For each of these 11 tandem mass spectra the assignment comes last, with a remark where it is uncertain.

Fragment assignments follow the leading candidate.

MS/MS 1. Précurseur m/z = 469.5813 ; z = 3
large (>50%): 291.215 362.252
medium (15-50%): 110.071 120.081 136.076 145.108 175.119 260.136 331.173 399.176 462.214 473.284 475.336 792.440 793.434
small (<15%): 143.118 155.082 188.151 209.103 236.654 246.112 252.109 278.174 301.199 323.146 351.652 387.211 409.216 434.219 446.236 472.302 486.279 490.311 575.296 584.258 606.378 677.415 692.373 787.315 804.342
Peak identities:
* 110.071 = imm(H)
* 120.081 = imm(F)
* 136.076 = imm(Y)
* 145.108 = intact tag
* 209.103 = internal HA
* 252.109 = internal NH
* 291.215 = y1+
* 323.146 = internal NHA
* 362.252 = y2+
* 399.176 = b3+
* 472.302 = y3-H2O+
* 473.284 = y3-NH3+
* 490.311 = y3+
* 584.258 = b5+
* 787.315 = b7-NH3+
* 804.342 = b7+
First choice: FNHANYGLQAK[iTRAQ4plex]
Certainty: 0.99
Modified residues: an iTRAQ 4-plex tag on K11; Bond coverage: 6 of 10; Protein match: Flavin-containing monooxygenase (Gm4846, B2RWH8); Precursor neutral mass: 1405.722 Da

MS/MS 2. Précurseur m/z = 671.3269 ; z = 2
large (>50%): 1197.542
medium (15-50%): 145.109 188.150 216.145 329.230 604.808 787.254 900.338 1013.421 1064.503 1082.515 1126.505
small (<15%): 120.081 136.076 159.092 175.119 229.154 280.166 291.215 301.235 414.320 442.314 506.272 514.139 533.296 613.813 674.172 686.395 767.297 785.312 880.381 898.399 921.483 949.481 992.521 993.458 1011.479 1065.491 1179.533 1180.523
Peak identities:
* 145.109 = intact tag
* 188.150 = a1+
* 216.145 = b1+
* 301.235 = a2+
* 329.230 = b2+
* 414.320 = a3+
* 442.314 = b3+
* 514.139 = y5+
* 674.172 = y6+
* 787.254 = y7+
* 900.338 = y8+
* 1013.421 = y9+
* 1126.505 = y10+
First choice: [iTRAQ4plex]-ALLLLC[Carbamidomethyl]GGEDD and a sodium ion in place of a proton (+21.982 Da), position not fixed by the fragments
Certainty: 0.90
Protein match: Annexin A5 (Anxa5, P48036); Precursor neutral mass: 1340.639 Da

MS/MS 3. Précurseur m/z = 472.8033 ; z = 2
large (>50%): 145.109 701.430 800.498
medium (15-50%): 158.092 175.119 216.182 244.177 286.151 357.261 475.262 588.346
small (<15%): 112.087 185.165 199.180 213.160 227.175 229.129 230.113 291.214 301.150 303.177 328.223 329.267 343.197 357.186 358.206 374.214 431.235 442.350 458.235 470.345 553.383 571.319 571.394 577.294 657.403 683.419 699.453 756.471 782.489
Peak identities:
* 112.087 = imm(R-NH3)
* 145.109 = intact tag
* 158.092 = y1-NH3+
* 175.119 = y1+
* 199.180 = internal II-CO
* 216.182 = a1+
* 227.175 = internal II
* 229.129 = y2-NH3+
* 230.113 = internal TAG
* 244.177 = b1+
* 286.151 = y3-NH3+
* 301.150 = internal TAGA
* 303.177 = y3+
* 328.223 = internal IIT
* 329.267 = a2+
* 343.197 = internal ITAG
* 357.186 = y4-NH3+
* 357.261 = b2+
* 374.214 = y4+
* 442.350 = a3+
* 458.235 = y5-NH3+
* 470.345 = b3+
* 475.262 = y5+
* 553.383 = b4-H2O+
* 571.319 = y6-NH3+
* 571.394 = b4+
* 588.346 = y6+
* 683.419 = y7-H2O+
* 699.453 = b6+
* 701.430 = y7+
First choice: [iTRAQ4plex]-VIITAGAR
Certainty: 0.99
Modified residues: an iTRAQ 4-plex tag on the N-terminus; Bond coverage: 7 of 7; Precursor neutral mass: 943.592 Da

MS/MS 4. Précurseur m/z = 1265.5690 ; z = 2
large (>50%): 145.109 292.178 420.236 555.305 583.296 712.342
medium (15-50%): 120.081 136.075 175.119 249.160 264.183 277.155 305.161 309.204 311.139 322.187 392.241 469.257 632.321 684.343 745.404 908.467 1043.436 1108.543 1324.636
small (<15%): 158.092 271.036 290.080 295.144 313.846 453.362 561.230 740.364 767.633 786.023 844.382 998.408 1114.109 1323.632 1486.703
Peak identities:
* 120.081 = imm(F)
* 136.075 = imm(Y)
* 145.109 = intact tag
* 158.092 = y1-NH3+
* 175.119 = y1+
* 249.160 = internal YL-CO
* 264.183 = a1+
* 277.155 = internal YL
* 290.080 = internal EC[Carbamidomethyl]
* 292.178 = b1+
* 295.144 = internal FF
* 305.161 = y2-NH3+
* 311.139 = internal YF
* 322.187 = y2+
* 392.241 = a2+
* 420.236 = b2+
* 469.257 = y3+
* 555.305 = a3+
* 583.296 = b3+
* 632.321 = y4+
* 684.343 = a4+
* 712.342 = b4+
* 745.404 = y5+
* 908.467 = y6+
* 1043.436 = b7+
* 1108.543 = y8+
* 1323.632 = y11+
* 1324.636 = y11+ iso1
* 1486.703 = y12+
First choice: [iTRAQ4plex]-FQYEC[Carbamidomethyl]GNYSGAAEYLYFFR as its M+1 isotope
Certainty: 0.99
Modified residues: an iTRAQ 4-plex tag on the N-terminus and carbamidomethylation on C5; Bond coverage: 13 of 18; Protein match: Eukaryotic translation initiation factor 3 subunit E (Eif3e, P60229); Precursor neutral mass: 2529.123 Da (M+1 peak)

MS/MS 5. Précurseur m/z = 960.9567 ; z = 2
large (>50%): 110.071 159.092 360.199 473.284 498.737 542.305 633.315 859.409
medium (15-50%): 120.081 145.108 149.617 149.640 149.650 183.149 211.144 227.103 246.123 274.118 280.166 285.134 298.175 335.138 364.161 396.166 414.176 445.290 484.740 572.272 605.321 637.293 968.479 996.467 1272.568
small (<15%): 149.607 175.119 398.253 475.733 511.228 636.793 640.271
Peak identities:
* 110.071 = imm(H)
* 120.081 = imm(F)
* 145.108 = intact tag
* 159.092 = imm(W)
* 183.149 = internal PL-CO
* 211.144 = internal PL
* 227.103 = internal PE
* 246.123 = internal SW-CO
* 274.118 = internal SW
* 280.166 = internal PLS-H2O
* 285.134 = internal HF
* 298.175 = internal PLS
* 360.199 = b2+
* 364.161 = internal PEH
* 396.166 = internal EHF-H2O
* 414.176 = internal EHF
* 445.290 = a3+
* 473.284 = b3+
* 498.737 = b7++
* 511.228 = internal PEHF
* 572.272 = b8++
* 605.321 = a4+
* 633.315 = b4+
* 636.793 = b9++
* 637.293 = b9++ iso1
* 640.271 = internal PEHFE
* 859.409 = b6+
* 968.479 = a7+
* 996.467 = b7+
* 1272.568 = b9+
First choice: [iTRAQ4plex]-SQLC[Carbamidomethyl]PEHFEPLSWF
Certainty: 0.99
Modified residues: an iTRAQ 4-plex tag on the N-terminus and carbamidomethylation on C4; Bond coverage: 7 of 13; Protein match: B box and SPRY domain-containing protein (Bspry, Q80YW5); Precursor neutral mass: 1919.899 Da

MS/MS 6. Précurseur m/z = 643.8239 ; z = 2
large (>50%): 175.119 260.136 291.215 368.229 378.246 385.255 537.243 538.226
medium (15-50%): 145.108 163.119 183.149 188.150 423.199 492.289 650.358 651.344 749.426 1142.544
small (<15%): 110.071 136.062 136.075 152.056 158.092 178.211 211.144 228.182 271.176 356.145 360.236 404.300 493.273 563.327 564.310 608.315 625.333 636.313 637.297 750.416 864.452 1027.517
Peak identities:
* 136.075 = imm(Y)
* 145.108 = intact tag
* 260.136 = b1+
* 291.215 = y1+
* 360.236 = y2-H2O+
* 378.246 = y2+
* 423.199 = b2+
* 492.289 = y3+
* 538.226 = b3+
* 563.327 = y4+
* 637.297 = b4+
* 650.358 = y5+
* 749.426 = y6+
* 864.452 = y7+
* 1027.517 = y8+
First choice: [iTRAQ4plex]-DYN[Deamidated]VSANSK[iTRAQ4plex]
Certainty: 0.55
Alternative assignments: [iTRAQ4plex]-DYNVSAN[Deamidated]SK[iTRAQ4plex] [0.40]
The peaks do not settle the modification site.
Protein match: L-lactate dehydrogenase C chain (Ldhc, P00342); Precursor neutral mass: 1285.633 Da

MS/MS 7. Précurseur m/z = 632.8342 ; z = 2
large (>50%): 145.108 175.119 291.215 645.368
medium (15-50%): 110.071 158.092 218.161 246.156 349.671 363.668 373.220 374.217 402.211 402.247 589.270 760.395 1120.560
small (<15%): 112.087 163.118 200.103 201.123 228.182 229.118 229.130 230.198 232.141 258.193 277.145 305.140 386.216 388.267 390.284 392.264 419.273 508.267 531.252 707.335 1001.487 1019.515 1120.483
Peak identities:
* 112.087 = imm(R-NH3)
* 145.108 = intact tag
* 158.092 = y1-NH3+
* 175.119 = y1+
* 218.161 = a1+
* 229.130 = y2-NH3+
* 246.156 = b1+
* 374.217 = y3+
* 386.216 = b3-H2O+
* 645.368 = y6+
* 707.335 = b6+
* 760.395 = y7+
* 1019.515 = b9+
First choice: [iTRAQ4plex]-TASTN[Deamidated]SIAQAR
Certainty: 0.99
Modified residues: an iTRAQ 4-plex tag on the N-terminus and deamidation on N5; Bond coverage: 7 of 10; Protein match: Guanine nucleotide-binding protein G(I)/G(S)/G(O) subunit gamma-12 (Gng12, Q9DAS9); Precursor neutral mass: 1263.654 Da

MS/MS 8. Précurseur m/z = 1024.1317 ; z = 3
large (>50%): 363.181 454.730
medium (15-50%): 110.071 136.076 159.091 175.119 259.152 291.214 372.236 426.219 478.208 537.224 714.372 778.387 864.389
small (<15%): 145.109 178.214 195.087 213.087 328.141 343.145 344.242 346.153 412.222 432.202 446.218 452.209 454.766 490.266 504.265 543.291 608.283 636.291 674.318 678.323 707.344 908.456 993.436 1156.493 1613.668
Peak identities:
* 110.071 = imm(H)
* 136.076 = imm(Y)
* 145.109 = intact tag
* 159.091 = imm(W)
* 175.119 = y1+
* 195.087 = internal HG
* 213.087 = internal PD
* 259.152 = b1+
* 343.145 = internal PMN
* 344.242 = a2+
* 346.153 = y3-NH3+
* 363.181 = y3+
* 372.236 = b2+
* 426.219 = b6++
* 446.218 = b7-NH3++
* 454.730 = b7++
* 478.208 = y4+
* 504.265 = b8++
* 537.224 = internal PMNHG
* 636.291 = internal PMNHGV
* 678.323 = y6+
* 714.372 = b5+
* 864.389 = y8+
* 908.456 = b7+
* 993.436 = y9+
* 1156.493 = y10+
* 1613.668 = y15+
First choice: [iTRAQ4plex]-NIPMNHGVYTWPDGSTYEGEVTN[Deamidated]GMR
Certainty: 0.99
Modified residues: an iTRAQ 4-plex tag on the N-terminus and deamidation on N23; Bond coverage: 14 of 25; Protein match: Radial spoke head 10 homolog B (Rsph10b, E9PYQ0); Precursor neutral mass: 3069.373 Da

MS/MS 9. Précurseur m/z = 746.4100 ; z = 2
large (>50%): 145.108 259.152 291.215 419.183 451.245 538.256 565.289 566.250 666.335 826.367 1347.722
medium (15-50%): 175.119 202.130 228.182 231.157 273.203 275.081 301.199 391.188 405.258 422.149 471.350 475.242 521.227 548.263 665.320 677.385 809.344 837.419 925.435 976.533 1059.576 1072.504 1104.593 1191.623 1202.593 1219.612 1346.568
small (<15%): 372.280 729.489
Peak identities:
* 145.108 = intact tag
* 202.130 = b1+
* 273.203 = a2+
* 291.215 = y1+
* 301.199 = b2+
* 405.258 = y2+
* 837.419 = b7+
* 976.533 = y7+
* 1104.593 = y8+
* 1191.623 = y9+
First choice: [iTRAQ4plex]-GVSQAVEHINK[iTRAQ4plex] and a sodium ion in place of a proton (+21.982 Da), position not fixed by the fragments
Certainty: 0.90
Precursor neutral mass: 1490.805 Da

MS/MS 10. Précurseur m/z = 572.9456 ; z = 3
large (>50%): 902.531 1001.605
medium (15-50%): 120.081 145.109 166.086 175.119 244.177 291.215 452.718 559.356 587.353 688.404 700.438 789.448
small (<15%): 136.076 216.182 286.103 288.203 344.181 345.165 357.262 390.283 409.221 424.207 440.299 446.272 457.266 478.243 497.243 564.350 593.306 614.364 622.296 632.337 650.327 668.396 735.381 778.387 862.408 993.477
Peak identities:
* 120.081 = imm(F)
* 136.076 = imm(Y)
* 145.109 = intact tag
* 166.086 = y1+
* 409.221 = b2+
* 593.306 = b4+
* 650.327 = b5+
* 778.387 = b6+
* 993.477 = b9+
First choice: [iTRAQ4plex]-YTPSGQSGAAASESLF
Certainty: 0.90
Modified residues: an iTRAQ 4-plex tag on the N-terminus; Bond coverage: 6 of 15; Protein match: Fructose-bisphosphate aldolase A (Aldoa, P05064); Precursor neutral mass: 1715.815 Da

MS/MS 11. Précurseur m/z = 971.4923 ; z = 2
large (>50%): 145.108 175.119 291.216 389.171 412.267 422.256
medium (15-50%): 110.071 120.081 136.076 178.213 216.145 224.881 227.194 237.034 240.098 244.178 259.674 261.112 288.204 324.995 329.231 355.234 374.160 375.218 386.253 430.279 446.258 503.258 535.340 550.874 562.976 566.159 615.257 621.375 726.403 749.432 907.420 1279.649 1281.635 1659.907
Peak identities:
* 120.081 = imm(F)
* 145.108 = intact tag
* 175.119 = y1+
* 244.178 = b1+
* 288.204 = y2+
* 375.218 = b2+
* 446.258 = b3+
* 621.375 = y5+
* 749.432 = y6+
* 1279.649 = y10+
First choice: [iTRAQ4plex]-VMASEC[Carbamidomethyl]IQEQSFVIR as its M+1 isotope
Certainty: 0.99
Modified residues: an iTRAQ 4-plex tag on the N-terminus and carbamidomethylation on C6; Bond coverage: 8 of 14; Protein match: Integrin beta-2 (Itgb2, P11835); Precursor neutral mass: 1940.970 Da (M+1 peak)

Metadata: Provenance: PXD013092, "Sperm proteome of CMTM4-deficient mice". Organism(s): Mus musculus. Recorded for this sample: material: sperm; itraq mix: Cmtm4 knockout and wild type. Enzyme: trypsin. Spectra from Q Exactive.